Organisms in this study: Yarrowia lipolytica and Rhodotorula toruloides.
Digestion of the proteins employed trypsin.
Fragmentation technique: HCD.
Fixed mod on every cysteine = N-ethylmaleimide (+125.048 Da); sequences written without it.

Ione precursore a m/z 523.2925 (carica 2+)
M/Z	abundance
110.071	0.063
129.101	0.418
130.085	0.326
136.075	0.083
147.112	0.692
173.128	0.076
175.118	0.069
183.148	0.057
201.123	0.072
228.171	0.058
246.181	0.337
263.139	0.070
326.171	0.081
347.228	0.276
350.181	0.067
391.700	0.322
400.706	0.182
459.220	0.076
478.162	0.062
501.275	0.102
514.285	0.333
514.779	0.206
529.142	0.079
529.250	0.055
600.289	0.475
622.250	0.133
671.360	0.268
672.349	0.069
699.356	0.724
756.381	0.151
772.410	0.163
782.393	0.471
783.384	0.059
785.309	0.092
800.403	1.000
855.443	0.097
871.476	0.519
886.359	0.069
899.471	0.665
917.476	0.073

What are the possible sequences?
REGWAVTVK [99%]

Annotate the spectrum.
{"147.112": "y1 +K", "246.181": "y2 +V", "347.228": "y3 +T", "529.250": "b4", "600.289": "b5 +A", "699.356": "b6 +V", "350.181": "b6²⁺", "800.403": "b7 +T", "400.706": "b7²⁺", "899.471": "b8 +V", "129.101": "y1-H2O", "130.085": "y1-NH3", "228.171": "y2-H2O", "782.393": "b7-H2O", "783.384": "b7-NH3", "391.700": "b7-H2O²⁺", "671.360": "a6", "772.410": "a7", "871.476": "a8", "514.285": "p-H2O²⁺", "514.779": "p-NH3²⁺", "173.128": "internal-VT-CO", "201.123": "internal-VT"}

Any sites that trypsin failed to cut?
1, C-terminal to R1.

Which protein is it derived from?
FGENESH: predicted gene_13.232 protein (FGENESH: predicted gene_13.232, A0A0K3CTJ5, Rhodotorula toruloides), residues 66 to 74; the same sequence is also encoded elsewhere (other genes: 1).